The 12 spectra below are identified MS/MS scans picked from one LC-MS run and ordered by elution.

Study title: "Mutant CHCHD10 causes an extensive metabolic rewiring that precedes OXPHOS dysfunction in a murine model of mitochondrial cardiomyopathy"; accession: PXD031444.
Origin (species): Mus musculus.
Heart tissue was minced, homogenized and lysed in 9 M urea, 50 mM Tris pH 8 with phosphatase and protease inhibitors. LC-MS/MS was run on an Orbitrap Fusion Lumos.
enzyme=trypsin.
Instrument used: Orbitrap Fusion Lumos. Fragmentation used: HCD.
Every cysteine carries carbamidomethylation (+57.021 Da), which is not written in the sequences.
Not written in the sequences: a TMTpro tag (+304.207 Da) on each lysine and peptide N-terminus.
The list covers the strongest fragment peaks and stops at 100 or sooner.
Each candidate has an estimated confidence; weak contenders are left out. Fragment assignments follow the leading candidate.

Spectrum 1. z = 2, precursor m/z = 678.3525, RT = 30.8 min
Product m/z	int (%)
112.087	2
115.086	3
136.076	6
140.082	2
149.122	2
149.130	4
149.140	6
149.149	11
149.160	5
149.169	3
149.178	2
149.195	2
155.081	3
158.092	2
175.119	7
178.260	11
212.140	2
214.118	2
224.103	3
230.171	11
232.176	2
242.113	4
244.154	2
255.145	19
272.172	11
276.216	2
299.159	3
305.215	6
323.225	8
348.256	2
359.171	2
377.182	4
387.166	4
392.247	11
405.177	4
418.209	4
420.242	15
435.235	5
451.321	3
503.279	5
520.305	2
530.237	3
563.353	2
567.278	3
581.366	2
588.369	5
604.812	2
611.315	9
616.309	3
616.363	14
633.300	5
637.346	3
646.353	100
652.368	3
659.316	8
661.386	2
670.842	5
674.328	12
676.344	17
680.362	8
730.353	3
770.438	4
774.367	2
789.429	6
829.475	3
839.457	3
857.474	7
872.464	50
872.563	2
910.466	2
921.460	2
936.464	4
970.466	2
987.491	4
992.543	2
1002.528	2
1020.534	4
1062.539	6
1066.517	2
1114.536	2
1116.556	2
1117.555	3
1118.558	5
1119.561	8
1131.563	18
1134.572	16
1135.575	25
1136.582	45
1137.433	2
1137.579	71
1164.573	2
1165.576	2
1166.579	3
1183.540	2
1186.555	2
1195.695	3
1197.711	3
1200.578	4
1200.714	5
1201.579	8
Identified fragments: 175.12 [y1], 272.17 [y2], 435.24 [y3], 676.34 [y6], 789.43 [y7], 936.46 [y8], 420.24 [b1], 567.28 [b2], 680.36 [b3], 921.46 [b6], 158.09 [y1-NH3], 255.15 [y2-NH3], 418.21 [y3-NH3], 659.32 [y6-NH3], 872.46 [y8-CH4SO], 503.28 [b2-CH4SO], 616.36 [b3-CH4SO], 770.44 [b5-CH4SO], 857.47 [b6-CH4SO], 1020.53 [b7-CH4SO], 1066.52 [b7-H2O], 392.25 [a1], 652.37 [a3], 646.35 [precursor-CH4SO²⁺], 112.09 [immonium R-NH3], 136.08 [immonium Y], 305.22 [cleaved tag]
Potential peptides:
- DM(+15.99)LPGSYPR (99%)
Calculated mass: 1354.6876 Da
Matched intensity: 43%

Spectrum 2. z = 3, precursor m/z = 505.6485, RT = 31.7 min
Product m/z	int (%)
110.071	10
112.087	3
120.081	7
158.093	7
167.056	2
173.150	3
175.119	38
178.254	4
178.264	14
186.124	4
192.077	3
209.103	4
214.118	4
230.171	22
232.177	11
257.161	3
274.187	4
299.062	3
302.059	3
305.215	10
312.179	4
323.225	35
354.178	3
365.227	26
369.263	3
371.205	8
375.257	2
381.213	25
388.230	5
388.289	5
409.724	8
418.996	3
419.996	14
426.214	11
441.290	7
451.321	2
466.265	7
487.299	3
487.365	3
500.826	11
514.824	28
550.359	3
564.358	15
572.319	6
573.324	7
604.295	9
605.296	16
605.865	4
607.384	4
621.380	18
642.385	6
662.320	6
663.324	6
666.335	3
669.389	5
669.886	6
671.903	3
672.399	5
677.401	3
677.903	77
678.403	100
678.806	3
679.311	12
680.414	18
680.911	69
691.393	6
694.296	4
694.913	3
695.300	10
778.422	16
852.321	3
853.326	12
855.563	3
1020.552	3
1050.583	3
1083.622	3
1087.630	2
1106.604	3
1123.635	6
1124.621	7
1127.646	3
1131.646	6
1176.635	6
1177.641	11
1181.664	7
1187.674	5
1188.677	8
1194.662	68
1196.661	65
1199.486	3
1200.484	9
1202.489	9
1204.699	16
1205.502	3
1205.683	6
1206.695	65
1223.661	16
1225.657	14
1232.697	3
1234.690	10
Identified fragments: 175.12 [y1], 274.19 [y2], 388.23 [y3], 487.30 [y4], 691.39 [y6], 778.42 [y7], 369.26 [b1²⁺], 441.29 [b3²⁺], 514.82 [b4²⁺], 564.36 [b5²⁺], 621.38 [b6²⁺], 158.09 [y1-NH3], 257.16 [y2-NH3], 371.21 [y3-NH3], 112.09 [immonium R-NH3], 120.08 [immonium F], 305.22 [cleaved tag]
Potential peptides:
- KSGFVNVR (90%)
Calculated mass: 1513.9226 Da
Matched intensity: 15%

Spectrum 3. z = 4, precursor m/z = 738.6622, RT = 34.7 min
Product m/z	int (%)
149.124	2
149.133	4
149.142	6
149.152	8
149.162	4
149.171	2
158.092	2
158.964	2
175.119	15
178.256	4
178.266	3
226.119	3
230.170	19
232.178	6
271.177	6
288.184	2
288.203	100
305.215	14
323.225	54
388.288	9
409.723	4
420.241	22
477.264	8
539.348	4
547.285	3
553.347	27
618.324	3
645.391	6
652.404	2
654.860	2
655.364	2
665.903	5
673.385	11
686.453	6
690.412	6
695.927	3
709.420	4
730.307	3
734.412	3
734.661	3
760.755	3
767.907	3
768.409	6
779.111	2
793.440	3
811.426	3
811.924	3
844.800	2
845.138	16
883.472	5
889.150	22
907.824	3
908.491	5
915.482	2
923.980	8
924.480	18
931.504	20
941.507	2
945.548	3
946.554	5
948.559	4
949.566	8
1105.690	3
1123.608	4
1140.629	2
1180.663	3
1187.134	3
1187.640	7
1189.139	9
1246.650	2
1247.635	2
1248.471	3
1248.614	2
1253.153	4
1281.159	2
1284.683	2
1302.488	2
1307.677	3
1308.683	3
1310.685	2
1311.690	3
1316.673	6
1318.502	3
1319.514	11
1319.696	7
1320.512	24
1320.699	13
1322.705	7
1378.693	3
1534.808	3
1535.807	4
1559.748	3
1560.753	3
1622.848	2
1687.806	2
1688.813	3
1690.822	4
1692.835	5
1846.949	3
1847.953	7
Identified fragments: 175.12 [y1], 288.20 [y2], 547.29 [y5], 618.32 [y6], 654.86 [y9²⁺], 1534.81 [y11], 767.91 [y11²⁺], 811.43 [y12²⁺], 1846.95 [y14], 923.98 [y14²⁺], 793.44 [y16³⁺], 844.80 [y18³⁺], 420.24 [b1], 477.26 [b2], 673.39 [b4], 1105.69 [b5], 553.35 [b5²⁺], 665.90 [b7²⁺], 709.42 [b8²⁺], 158.09 [y1-NH3], 271.18 [y2-NH3], 1180.66 [y16-H2O²⁺], 645.39 [a4], 734.41 [precursor-NH3⁴⁺], 686.45 [internal GPVK], 690.41 [internal EKAG], 305.22 [cleaved tag], 655.36 [y9²⁺ M+1], 734.66 [precursor-NH3⁴⁺ M+1], 811.92 [y12²⁺ M+1], 1535.81 [y11 M+1]
Potential peptides:
- DGPVKPQSPEEEKAGSDLR (99%)
Calculated mass: 2950.6182 Da
Matched intensity: 40%

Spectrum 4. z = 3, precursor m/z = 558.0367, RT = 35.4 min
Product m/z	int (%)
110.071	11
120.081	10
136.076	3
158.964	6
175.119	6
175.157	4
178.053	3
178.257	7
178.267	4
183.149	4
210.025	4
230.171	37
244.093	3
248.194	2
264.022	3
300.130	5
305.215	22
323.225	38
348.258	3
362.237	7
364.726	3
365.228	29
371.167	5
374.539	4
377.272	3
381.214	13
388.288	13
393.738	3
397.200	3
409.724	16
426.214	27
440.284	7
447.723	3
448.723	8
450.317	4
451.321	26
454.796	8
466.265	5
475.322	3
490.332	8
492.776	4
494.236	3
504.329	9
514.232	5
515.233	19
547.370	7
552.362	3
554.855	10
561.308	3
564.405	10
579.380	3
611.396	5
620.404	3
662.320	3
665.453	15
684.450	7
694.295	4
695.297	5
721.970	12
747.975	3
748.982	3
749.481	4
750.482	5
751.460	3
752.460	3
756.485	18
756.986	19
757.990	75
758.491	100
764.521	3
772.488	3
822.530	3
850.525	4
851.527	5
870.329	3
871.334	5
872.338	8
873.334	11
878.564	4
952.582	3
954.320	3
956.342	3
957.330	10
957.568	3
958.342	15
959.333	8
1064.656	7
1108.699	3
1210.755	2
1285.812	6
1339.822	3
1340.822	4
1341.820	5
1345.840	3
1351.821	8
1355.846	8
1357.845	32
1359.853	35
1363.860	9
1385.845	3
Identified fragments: 451.32 [y1], 564.41 [y2], 665.45 [y3], 764.52 [y4], 878.56 [y5], 362.24 [b1], 454.80 [b3²⁺], 504.33 [b4²⁺], 1108.70 [b5], 554.86 [b5²⁺], 611.40 [b6²⁺], 552.36 [precursor-NH3³⁺], 305.22 [cleaved tag]
Potential peptides:
- GKNVTLK (90%)
Calculated mass: 1671.0865 Da
Matched intensity: 13%

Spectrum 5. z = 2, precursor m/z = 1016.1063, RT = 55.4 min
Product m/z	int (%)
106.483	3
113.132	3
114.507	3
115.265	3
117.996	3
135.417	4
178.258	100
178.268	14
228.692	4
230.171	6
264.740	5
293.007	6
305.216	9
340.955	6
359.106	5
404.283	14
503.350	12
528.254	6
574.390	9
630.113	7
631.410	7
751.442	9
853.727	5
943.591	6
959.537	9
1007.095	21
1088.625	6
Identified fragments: 751.44 [y3], 404.28 [b1], 503.35 [b2], 574.39 [b3], 631.41 [b4], 1007.10 [precursor-H2O²⁺], 305.22 [cleaved tag]
Potential peptides:
- VVAGVATALGHKYH (90%)
Calculated mass: 2030.1922 Da
Matched intensity: 29%

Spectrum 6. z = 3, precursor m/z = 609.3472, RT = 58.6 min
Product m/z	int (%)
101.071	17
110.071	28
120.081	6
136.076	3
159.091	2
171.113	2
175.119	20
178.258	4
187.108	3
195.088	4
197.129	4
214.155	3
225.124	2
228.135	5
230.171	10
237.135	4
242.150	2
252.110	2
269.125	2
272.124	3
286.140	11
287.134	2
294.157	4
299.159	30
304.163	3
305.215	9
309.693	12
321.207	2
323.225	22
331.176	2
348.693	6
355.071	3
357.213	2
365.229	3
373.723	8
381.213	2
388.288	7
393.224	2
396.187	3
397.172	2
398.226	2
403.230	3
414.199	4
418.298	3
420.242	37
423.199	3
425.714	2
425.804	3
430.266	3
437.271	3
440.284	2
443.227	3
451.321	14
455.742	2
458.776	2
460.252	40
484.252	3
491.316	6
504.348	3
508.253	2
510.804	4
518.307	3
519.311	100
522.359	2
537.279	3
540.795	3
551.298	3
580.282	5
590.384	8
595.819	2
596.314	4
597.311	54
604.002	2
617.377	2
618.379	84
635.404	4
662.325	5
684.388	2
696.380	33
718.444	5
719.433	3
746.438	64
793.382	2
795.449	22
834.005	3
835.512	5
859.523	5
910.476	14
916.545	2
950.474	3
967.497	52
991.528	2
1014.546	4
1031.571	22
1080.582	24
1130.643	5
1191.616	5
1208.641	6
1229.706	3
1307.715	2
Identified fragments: 175.12 [y1], 304.16 [y2], 403.23 [y3], 460.25 [y4], 597.31 [y5], 299.16 [y5²⁺], 696.38 [y6], 348.69 [y6²⁺], 795.45 [y7], 398.23 [y7²⁺], 910.48 [y8], 455.74 [y8²⁺], 967.50 [y9], 484.25 [y9²⁺], 1080.58 [y10], 540.80 [y10²⁺], 1208.64 [y11], 1307.72 [y12], 420.24 [b1], 519.31 [b2], 618.38 [b3], 746.44 [b4], 859.52 [b5], 916.55 [b6], 1031.57 [b7], 1130.64 [b8], 1229.71 [b9], 287.13 [y2-NH3], 443.23 [y4-NH3], 580.28 [y5-NH3], 950.47 [y9-NH3], 1191.62 [y11-NH3], 595.82 [y11-H2O²⁺], 596.31 [y11-NH3²⁺], 1014.55 [b7-NH3], 491.32 [a2], 590.38 [a3], 718.44 [a4], 171.11 [internal LG], 195.09 [internal HG], 214.16 [internal QL-CO], 228.14 [internal VQ], 237.14 [internal VH], 242.15 [internal QL], 272.12 [internal GDV], 286.14 [internal LGD], 294.16 [internal VHG], 393.22 [internal VVHG], 414.20 [internal QLGD], 423.20 [internal HGVE], 101.07 [immonium Q], 110.07 [immonium H], 305.22 [cleaved tag]
Potential peptides:
- DVVQLGDVVHGVER (90%)
Calculated mass: 1825.0019 Da
Matched intensity: 81%

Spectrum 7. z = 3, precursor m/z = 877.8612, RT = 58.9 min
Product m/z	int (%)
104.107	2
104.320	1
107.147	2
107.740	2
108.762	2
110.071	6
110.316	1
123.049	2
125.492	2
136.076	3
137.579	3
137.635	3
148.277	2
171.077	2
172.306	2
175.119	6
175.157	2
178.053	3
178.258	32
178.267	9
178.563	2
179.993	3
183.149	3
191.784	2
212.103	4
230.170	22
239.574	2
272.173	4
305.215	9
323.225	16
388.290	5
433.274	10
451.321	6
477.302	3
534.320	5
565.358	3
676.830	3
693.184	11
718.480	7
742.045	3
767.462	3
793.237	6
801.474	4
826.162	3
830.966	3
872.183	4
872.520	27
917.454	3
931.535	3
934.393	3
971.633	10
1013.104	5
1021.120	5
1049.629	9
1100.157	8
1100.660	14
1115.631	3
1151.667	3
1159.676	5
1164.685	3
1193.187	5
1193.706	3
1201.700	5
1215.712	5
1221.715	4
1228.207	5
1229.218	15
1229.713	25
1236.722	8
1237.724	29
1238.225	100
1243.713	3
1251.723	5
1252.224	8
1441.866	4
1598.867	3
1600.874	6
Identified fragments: 175.12 [y1], 272.17 [y2], 971.63 [y6], 872.52 [y13²⁺], 1021.12 [y16²⁺], 1049.63 [y17²⁺], 1100.16 [y18²⁺], 433.27 [b1], 534.32 [b2], 801.47 [b5], 830.97 [b13²⁺], 1229.22 [b18²⁺], 1441.87 [y10-NH3], 872.18 [precursor-NH3³⁺], 305.22 [cleaved tag], 1100.66 [y18²⁺ M+1], 1229.71 [b18²⁺ M+1]
Potential peptides:
- QTGPISATLVMTRPIKGPR (90%)
Calculated mass: 2630.5551 Da
Matched intensity: 29%

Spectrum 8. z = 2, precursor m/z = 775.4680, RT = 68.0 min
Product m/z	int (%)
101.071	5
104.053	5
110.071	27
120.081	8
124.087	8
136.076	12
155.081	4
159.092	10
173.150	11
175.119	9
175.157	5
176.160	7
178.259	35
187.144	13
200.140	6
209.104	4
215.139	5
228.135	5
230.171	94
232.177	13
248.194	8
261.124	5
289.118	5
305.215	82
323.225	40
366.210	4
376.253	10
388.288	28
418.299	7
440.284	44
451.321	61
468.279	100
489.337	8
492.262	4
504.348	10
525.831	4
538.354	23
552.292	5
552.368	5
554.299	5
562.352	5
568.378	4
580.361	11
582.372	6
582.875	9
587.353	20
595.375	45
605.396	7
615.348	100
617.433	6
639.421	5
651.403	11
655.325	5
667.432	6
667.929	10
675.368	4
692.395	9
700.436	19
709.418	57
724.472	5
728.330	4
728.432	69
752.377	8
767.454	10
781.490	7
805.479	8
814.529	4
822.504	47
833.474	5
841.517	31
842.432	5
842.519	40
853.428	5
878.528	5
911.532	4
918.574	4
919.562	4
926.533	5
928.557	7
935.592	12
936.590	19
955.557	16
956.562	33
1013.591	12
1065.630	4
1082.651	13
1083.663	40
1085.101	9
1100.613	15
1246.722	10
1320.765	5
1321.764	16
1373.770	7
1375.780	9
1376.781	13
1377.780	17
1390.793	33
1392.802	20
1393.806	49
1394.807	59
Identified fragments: 451.32 [y1], 538.35 [y2], 595.38 [y3], 709.42 [y4], 822.50 [y5], 935.59 [y6], 1082.65 [y7], 468.28 [b1], 615.35 [b2], 728.43 [b3], 841.52 [b4], 955.56 [b5], 692.40 [y4-NH3], 805.48 [y5-NH3], 1065.63 [y7-NH3], 440.28 [a1], 587.35 [a2], 700.44 [a3], 120.08 [immonium F], 136.08 [immonium Y], 305.22 [cleaved tag]
Potential peptides:
- YFILNGSK (99%)
Calculated mass: 1548.9161 Da
Matched intensity: 44%

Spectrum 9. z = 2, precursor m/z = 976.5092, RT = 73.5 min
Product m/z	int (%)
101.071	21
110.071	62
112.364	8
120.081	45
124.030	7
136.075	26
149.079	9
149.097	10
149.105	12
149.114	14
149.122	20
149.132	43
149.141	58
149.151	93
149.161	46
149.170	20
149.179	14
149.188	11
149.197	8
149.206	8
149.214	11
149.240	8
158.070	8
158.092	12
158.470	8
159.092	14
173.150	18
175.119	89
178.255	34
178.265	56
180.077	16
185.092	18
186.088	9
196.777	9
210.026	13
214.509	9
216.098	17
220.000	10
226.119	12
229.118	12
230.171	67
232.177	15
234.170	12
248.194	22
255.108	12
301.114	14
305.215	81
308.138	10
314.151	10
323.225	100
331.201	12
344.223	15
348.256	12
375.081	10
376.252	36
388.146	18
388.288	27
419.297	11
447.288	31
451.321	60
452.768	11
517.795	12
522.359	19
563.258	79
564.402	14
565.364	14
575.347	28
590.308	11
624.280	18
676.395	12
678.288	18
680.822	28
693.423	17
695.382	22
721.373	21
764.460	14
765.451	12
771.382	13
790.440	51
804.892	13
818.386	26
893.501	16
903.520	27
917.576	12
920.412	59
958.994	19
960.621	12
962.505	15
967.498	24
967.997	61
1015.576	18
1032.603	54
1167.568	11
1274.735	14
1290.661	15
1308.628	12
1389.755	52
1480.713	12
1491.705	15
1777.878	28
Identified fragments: 175.12 [y1], 563.26 [y4], 678.29 [y5], 920.41 [y7], 1491.71 [y12], 917.58 [b5], 1032.60 [b6], 1274.74 [b8], 1389.76 [b9], 695.38 [b9²⁺], 158.09 [y1-NH3], 1015.58 [b6-NH3], 967.50 [precursor-H2O²⁺], 968.00 [precursor-NH3²⁺], 159.09 [immonium W], 305.22 [cleaved tag]
Potential peptides:
- RLTLEDLEDSWDR (99%)
Calculated mass: 1950.9972 Da
Matched intensity: 26%

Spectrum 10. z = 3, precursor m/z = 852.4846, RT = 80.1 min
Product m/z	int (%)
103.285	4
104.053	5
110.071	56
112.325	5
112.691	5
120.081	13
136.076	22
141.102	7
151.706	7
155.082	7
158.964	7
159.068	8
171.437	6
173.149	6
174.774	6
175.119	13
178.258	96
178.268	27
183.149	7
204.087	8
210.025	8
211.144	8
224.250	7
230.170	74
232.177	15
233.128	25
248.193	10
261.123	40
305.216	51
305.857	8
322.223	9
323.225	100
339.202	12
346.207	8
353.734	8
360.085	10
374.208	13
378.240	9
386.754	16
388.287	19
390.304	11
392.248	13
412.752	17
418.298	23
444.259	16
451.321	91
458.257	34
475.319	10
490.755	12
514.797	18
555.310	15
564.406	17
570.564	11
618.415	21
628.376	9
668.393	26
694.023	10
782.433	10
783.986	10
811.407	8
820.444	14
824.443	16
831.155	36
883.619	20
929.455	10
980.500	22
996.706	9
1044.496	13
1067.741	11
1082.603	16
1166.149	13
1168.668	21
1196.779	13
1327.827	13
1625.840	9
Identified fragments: 451.32 [y1], 883.62 [y2], 996.71 [y3], 1067.74 [y4], 1196.78 [y5], 1327.83 [y6], 1082.60 [y13²⁺], 392.25 [b1], 555.31 [b2], 668.39 [b3], 782.43 [b4], 1044.50 [b6], 980.50 [b6-CH4SO], 831.16 [precursor-CH4SO³⁺], 104.05 [immonium M], 136.08 [immonium Y], 305.22 [cleaved tag]
Potential peptides:
- SYLNM(+15.99)DAIMEAIKK (99%)
Calculated mass: 2554.4321 Da
Matched intensity: 28%

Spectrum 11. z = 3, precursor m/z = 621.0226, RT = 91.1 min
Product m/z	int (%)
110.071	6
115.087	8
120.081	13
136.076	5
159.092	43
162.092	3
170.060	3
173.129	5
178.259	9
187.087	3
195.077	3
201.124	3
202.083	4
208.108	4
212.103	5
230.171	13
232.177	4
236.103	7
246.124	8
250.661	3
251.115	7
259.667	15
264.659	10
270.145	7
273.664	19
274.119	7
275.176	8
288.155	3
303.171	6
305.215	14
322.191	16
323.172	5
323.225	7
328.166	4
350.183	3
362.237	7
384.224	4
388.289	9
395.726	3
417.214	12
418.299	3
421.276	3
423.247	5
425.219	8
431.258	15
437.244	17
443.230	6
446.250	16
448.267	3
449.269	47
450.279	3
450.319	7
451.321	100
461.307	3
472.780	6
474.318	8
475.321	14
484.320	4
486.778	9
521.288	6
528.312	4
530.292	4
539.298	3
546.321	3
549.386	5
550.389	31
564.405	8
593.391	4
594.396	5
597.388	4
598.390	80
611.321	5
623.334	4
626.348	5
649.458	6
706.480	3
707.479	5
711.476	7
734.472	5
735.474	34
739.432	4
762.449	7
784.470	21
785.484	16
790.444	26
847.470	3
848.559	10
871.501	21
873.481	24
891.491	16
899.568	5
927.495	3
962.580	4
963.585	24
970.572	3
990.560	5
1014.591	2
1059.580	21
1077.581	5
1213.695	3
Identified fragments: 451.32 [y1], 598.39 [y2], 784.47 [y3], 871.50 [y4], 970.57 [y5], 362.24 [b1], 449.27 [b2], 546.32 [b3], 790.44 [b5], 891.49 [b6], 990.56 [b7], 384.22 [y3-NH3²⁺], 431.26 [b2-H2O], 528.31 [b3-H2O], 873.48 [b6-H2O], 1059.58 [b8-H2O], 421.28 [a2], 762.45 [a5], 173.13 [internal TV-CO], 201.12 [internal TV], 246.12 [internal SW-CO], 270.15 [internal TVS-H2O], 274.12 [internal SW], 288.16 [internal TVS], 443.23 [internal PPFT], 120.08 [immonium F], 159.09 [immonium W], 305.22 [cleaved tag]
Potential peptides:
- GSPPFTVSWFK (99%)
Calculated mass: 1860.0431 Da
Matched intensity: 49%

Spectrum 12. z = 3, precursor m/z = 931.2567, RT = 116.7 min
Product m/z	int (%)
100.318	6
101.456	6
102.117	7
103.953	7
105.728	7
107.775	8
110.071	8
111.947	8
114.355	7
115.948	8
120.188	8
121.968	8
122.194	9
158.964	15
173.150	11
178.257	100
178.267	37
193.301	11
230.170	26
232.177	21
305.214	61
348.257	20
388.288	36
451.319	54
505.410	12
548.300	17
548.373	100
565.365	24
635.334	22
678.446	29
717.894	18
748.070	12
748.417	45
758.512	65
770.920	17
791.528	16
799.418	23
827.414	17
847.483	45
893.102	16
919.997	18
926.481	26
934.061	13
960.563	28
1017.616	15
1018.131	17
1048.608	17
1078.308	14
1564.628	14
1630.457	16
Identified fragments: 451.32 [y1], 548.37 [y2], 758.51 [y4], 548.30 [b3], 635.33 [b4], 748.42 [b5], 847.48 [b6], 960.56 [b7], 1017.62 [b15²⁺], 348.26 [a1], 305.21 [cleaved tag]
Potential peptides:
- AGDSIVLSAISILGKPLPK (90%)
Calculated mass: 2790.7404 Da
Matched intensity: 41%